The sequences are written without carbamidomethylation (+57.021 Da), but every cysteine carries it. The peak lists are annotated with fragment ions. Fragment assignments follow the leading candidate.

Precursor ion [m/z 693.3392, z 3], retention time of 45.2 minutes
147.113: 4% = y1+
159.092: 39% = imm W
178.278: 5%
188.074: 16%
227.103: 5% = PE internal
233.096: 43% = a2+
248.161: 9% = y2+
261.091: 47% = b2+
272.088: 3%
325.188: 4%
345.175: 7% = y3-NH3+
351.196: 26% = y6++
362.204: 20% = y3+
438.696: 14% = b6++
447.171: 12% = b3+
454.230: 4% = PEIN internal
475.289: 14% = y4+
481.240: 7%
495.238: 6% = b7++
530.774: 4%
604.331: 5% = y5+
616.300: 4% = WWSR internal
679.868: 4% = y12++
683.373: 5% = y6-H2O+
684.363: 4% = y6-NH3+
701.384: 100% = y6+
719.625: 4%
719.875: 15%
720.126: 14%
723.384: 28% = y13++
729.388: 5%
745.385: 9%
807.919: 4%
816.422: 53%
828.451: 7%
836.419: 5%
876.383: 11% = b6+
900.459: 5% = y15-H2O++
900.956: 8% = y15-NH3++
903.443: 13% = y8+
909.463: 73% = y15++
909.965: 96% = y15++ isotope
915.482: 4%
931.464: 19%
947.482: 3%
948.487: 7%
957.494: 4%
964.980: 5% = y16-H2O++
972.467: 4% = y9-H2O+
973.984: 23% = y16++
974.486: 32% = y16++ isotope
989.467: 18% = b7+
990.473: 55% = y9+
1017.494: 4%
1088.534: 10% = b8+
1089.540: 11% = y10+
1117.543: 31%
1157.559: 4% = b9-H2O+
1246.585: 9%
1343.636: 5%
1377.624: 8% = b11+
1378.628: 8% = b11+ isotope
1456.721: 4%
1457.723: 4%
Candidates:
- MEWWSRLVSSDPEINTK	99%
PTMs: none | Elemental formula: C92H140N24O29S | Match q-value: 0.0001 | Source protein: Nuclear migration protein nudC (NUDC, Q9Y266) | Measured neutral mass: 2076.996 Da

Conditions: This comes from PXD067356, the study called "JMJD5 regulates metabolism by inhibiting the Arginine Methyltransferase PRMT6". The study's record names Homo sapiens and Mus musculus. Recorded for this sample: genotype: JMJD5 wild type. Proteins were proteolysed with trypsin. Fragmentation was carried out by HCD, with Orbitrap Fusion Lumos as the instrument.